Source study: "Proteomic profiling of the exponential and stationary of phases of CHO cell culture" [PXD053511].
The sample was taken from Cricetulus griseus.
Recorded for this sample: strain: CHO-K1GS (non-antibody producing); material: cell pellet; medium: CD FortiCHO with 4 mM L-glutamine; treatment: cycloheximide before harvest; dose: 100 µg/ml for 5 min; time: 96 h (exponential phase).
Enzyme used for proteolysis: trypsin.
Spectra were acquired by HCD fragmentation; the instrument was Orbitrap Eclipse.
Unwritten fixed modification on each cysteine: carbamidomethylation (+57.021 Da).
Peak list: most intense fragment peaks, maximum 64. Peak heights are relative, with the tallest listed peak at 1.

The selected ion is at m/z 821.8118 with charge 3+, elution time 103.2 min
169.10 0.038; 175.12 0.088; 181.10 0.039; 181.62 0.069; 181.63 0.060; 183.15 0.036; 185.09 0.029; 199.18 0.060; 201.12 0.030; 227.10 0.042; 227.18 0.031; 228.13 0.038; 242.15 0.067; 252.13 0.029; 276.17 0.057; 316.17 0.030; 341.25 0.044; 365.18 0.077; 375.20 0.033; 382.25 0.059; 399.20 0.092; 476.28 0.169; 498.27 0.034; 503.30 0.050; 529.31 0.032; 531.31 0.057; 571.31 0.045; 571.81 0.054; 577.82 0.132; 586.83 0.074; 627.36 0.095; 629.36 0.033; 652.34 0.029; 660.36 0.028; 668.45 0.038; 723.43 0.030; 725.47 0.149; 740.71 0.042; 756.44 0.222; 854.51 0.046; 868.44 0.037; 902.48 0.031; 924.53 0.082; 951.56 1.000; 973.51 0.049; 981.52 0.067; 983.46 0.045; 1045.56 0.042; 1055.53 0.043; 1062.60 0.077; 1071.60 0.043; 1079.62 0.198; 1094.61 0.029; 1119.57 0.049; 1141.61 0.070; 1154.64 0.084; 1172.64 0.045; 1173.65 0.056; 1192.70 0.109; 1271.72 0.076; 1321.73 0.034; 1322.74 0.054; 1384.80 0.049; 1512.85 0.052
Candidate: GGIFKPGVPAFTVLQPEGPLAVLR
ID confidence: 99%
Chemical formula: C117H187N29O29
Calculated mass: 2462.4050 Da
Error: +3.5 ppm
Bond coverage: 14 of 23
Neutral mass: 2462.414 Da
Stretches of unproven order: G1-I3, P6-V8, P9-A10, P19-L23
Peak labels:
169.10 0.038 [int(PA)]; 175.12 0.088 [y1]; 181.10 0.039 [n/a]; 181.62 0.069 [n/a]; 181.63 0.060 [n/a]; 183.15 0.036 [n/a]; 185.09 0.029 [n/a]; 199.18 0.060 [n/a]; 201.12 0.030 [int(TV)]; 227.10 0.042 [int(PE)]; 227.18 0.031 [n/a]; 228.13 0.038 [b3]; 242.15 0.067 [int(LQ)]; 252.13 0.029 [n/a]; 276.17 0.057 [int(FK)]; 316.17 0.030 [int(PAF)]; 341.25 0.044 [n/a]; 365.18 0.077 [n/a]; 375.20 0.033 [b4]; 382.25 0.059 [int(KPGV)]; 399.20 0.092 [n/a]; 476.28 0.169 [y9(2+)]; 498.27 0.034 [n/a]; 503.30 0.050 [b5]; 529.31 0.032 [n/a]; 531.31 0.057 [y10-H2O(2+)]; 571.31 0.045 [n/a]; 571.81 0.054 [n/a]; 577.82 0.132 [b12-H2O(2+)]; 586.83 0.074 [b12(2+)]; 627.36 0.095 [b13-H2O(2+)]; 629.36 0.033 [int(PAFTVL)]; 652.34 0.029 [n/a]; 660.36 0.028 [n/a]; 668.45 0.038 [y6]; 723.43 0.030 [n/a]; 725.47 0.149 [y7]; 740.71 0.042 [n/a]; 756.44 0.222 [b8]; 854.51 0.046 [y8]; 868.44 0.037 [n/a]; 902.48 0.031 [n/a]; 924.53 0.082 [b10]; 951.56 1.000 [y9]; 973.51 0.049 [n/a]; 981.52 0.067 [n/a]; 983.46 0.045 [n/a]; 1045.56 0.042 [n/a]; 1055.53 0.043 [n/a]; 1062.60 0.077 [y10-NH3]; 1071.60 0.043 [b11]; 1079.62 0.198 [y10]; 1094.61 0.029 [n/a]; 1119.57 0.049 [n/a]; 1141.61 0.070 [n/a]; 1154.64 0.084 [b12-H2O]; 1172.64 0.045 [b12]; 1173.65 0.056 [b12+i]; 1192.70 0.109 [y11]; 1271.72 0.076 [b13]; 1321.73 0.034 [n/a]; 1322.74 0.054 [n/a]; 1384.80 0.049 [b14]; 1512.85 0.052 [b15]